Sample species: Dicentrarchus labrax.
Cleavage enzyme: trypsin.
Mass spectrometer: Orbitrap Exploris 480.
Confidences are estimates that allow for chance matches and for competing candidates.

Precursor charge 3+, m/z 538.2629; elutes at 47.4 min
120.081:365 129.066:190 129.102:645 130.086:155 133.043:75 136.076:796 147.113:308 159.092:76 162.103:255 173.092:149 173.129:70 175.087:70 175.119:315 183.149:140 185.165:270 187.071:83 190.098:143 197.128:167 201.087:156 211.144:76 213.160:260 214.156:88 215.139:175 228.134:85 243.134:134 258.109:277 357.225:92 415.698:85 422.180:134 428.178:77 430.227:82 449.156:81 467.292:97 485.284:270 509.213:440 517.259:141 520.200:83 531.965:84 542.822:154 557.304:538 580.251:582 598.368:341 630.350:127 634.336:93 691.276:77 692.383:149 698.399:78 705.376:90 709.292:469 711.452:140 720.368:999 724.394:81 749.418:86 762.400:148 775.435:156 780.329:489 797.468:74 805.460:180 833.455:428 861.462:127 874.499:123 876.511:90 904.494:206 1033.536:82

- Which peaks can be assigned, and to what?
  {"y1": 175.119, "y3": 422.180, "y4": 509.213, "y5": 580.251, "y6": 709.292, "y7": 780.329, "b5": 557.304, "b6": 720.368, "b7": 833.455, "b8": 904.494, "b9": 1033.536, "y6-H2O": 691.276, "a7": 805.460, "internal AE-CO": 173.092, "internal AE": 201.087, "immonium C(cam)": 133.043, "immonium Y": 136.076}

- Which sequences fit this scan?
  RALSEYLAEASSC[Carbamidomethyl]R
ID confidence: 0.99